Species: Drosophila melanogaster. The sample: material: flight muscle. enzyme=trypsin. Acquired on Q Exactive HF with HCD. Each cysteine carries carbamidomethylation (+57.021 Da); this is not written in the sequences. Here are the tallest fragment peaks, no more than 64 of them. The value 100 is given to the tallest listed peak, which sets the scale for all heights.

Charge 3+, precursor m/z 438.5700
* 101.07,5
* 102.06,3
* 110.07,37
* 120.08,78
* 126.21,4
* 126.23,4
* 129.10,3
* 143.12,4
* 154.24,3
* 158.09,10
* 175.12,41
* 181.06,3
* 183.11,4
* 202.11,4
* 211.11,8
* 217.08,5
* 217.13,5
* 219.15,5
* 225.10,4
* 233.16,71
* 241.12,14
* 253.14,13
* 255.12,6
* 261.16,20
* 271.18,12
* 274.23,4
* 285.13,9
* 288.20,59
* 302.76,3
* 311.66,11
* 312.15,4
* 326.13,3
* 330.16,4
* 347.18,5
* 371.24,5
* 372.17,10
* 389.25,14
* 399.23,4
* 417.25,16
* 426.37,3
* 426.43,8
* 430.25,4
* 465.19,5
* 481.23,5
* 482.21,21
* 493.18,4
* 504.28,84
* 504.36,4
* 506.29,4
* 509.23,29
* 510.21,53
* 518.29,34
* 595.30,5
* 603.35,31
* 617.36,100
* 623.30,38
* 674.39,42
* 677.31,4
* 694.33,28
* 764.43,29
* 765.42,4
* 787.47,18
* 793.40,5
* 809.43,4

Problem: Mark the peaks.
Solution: 101.07 is a1 | 102.06 is imm E | 110.07 is imm H | 120.08 is imm F | 158.09 is y1-NH3 | 175.12 is y1 | 217.08 is internal SE | 225.10 is b2-H2O | 255.12 is b4-H2O²⁺ | 271.18 is y2-NH3 | 288.20 is y2 | 311.66 is b5-H2O²⁺ | 312.15 is b5-NH3²⁺ | 330.16 is internal SEL | 347.18 is b6-H2O²⁺ | 372.17 is b3-H2O | 399.23 is y3-H2O | 417.25 is y3 | 504.28 is y4 | 509.23 is b4-H2O | 510.21 is b4-NH3 | 603.35 is y5 | 623.30 is b5-NH3 | 674.39 is y6 | 694.33 is b6-NH3 | 787.47 is y7 | 793.40 is b7-NH3

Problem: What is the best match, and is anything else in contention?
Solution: QNFHLAVSELR
ID confidence: 0.99
Lower-ranked matches: none
Probable co-eluting peptide: LFVETLR (2+, m/z 439.26): 261.16 is b2 | 389.25 is y3 | 518.29 is y4 | 617.36 is y5 | 764.43 is y6